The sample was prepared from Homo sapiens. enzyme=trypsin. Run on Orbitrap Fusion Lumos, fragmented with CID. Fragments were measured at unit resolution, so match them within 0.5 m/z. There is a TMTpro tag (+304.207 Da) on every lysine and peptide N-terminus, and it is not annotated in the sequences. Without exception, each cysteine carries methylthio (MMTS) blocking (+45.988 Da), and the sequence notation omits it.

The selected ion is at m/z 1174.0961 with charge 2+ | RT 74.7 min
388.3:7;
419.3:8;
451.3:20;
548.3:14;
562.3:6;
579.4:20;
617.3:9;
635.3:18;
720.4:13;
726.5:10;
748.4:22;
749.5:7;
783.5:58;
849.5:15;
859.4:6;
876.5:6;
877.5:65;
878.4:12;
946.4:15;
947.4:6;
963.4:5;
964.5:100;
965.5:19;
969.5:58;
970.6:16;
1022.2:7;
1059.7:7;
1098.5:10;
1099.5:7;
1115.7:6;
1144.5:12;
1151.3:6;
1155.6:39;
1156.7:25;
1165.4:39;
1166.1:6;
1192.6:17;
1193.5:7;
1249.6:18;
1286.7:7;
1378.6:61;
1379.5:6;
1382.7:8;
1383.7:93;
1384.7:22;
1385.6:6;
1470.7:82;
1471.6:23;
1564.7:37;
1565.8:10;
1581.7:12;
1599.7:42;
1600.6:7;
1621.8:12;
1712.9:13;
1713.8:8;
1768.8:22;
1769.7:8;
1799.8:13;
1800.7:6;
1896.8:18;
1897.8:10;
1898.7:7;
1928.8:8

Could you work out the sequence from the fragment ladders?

The precursor ion (m/z 1174.0961, charge 2+) has a neutral mass of 2346.178 Da.

y ions, from the C-terminus, starting at water plus a proton (19.018):
y1 451.3: +432.3 = K(+304.21)
y2 579.4: +128.1 = Q
y3 726.5: +147.1 = F
y4 783.5: +57.0 = G
y5 969.5: +186.0 = W
y6 1098.5: +129.0 = E
y7 1155.6: +57.1 = G
y8 1286.7: +131.1 = M
y9 1383.7: +97.0 = P
y10 1470.7: +87.0 = S
y11 1599.7: +129.0 = E
y12 1712.9: +113.2 = L/I
y13 1799.8: +86.9 = S
From: last y ion; to: whole peptide (MH+); difference: 547.4 = a gap that fits D + Q, or E + N, or G + W, or R + S, after taking off the terminal +304.21 (order open)

b ions read from the N-terminal end; the starting point is a proton (1.007):
b1 419.3: +418.3 = N with the terminal +304.21
b2 548.3: +129.0 = E
b3 635.3: +87.0 = S
b4 748.4: +113.1 = L/I
b5 877.5: +129.1 = E
b6 964.5: +87.0 = S
b8 1192.6: +228.1 = a gap that fits D + L/I, or E + V, or M + P, or N + N (order open)
b9 1249.6: +57.0 = G
b10 1378.6: +129.0 = E
b11 1564.7: +186.1 = W
b12 1621.8: +57.1 = G
b13 1768.8: +147.0 = F
b14 1896.8: +128.0 = Q
From the last b ion up to MH+ less water: 432.4 = K(+304.21)

The match is the peptide NESLESPMGEWGFQK. Its calculated mass is 2346.181 Da. The steps do not tell L from I, so the letters chosen there are not shown by the ladders.

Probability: 99%
Ion assignments:
451.3  y1
579.4  y2
726.5  y3
783.5  y4
969.5  y5
1098.5  y6
1155.6  y7
1286.7  y8
1383.7  y9
1470.7  y10
1599.7  y11
1712.9  y12
1799.8  y13
419.3  b1
548.3  b2
635.3  b3
748.4  b4
877.5  b5
964.5  b6
1192.6  b8
1249.6  b9
1378.6  b10
1564.7  b11
1621.8  b12
1768.8  b13
1896.8  b14
562.3  y2-NH3
1581.7  y11-H2O
617.3  b3-H2O
859.4  b5-H2O
946.4  b6-H2O
720.4  a4
849.5  a5
1165.4  p-H2O++
749.5  b4 13C
878.4  b5 13C
965.5  b6 13C
970.6  y5 13C
1099.5  y6 13C
1156.7  y7 13C
1193.5  b8 13C
1379.5  b10 13C
1384.7  y9 13C
1471.6  y10 13C
1565.8  b11 13C
1600.6  y11 13C
1713.8  y12 13C
1769.7  b13 13C
1800.7  y13 13C
1897.8  b14 13C